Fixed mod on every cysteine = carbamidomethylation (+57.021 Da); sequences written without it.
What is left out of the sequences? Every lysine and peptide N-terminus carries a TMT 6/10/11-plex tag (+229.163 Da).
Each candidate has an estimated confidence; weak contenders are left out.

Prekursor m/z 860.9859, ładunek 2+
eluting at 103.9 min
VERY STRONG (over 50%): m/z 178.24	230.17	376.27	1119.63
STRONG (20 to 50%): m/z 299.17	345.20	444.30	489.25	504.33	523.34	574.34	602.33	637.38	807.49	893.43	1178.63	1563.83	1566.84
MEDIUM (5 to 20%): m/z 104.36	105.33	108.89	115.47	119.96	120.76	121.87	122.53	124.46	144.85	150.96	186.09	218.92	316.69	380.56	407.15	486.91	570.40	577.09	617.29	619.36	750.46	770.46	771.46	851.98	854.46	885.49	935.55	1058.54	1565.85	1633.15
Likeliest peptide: DSGLPSQGLNFK (prob. 99%)
PTMs: only the fixed ones
Formula: C71[13C]8H127N17[15N]2O23
Monoisotopic mass: 1719.9561 Da
Share of listed intensity explained: 48%
Bond coverage: 9 of 11
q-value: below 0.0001
Organism: Felis catus
Neutral mass: 1719.957 Da
Ion assignments:
* 230.17 = whole tag
* 299.17 = int. QGL
* 345.20 = b1
* 376.27 = y1
* 489.25 = b3
* 523.34 = y2
* 574.34 = a4
* 602.33 = b4
* 637.38 = y3
* 750.46 = y4
* 807.49 = y5
* 851.98 = precursor-H2O 2+
* 935.55 = y6
* 1119.63 = y8

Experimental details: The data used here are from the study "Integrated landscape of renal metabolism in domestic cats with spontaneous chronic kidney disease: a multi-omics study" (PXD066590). Sample origin: Felis catus. Experimental condition: material: kidney cortex. Cleaved with trypsin. MS/MS acquired on Orbitrap Fusion Lumos.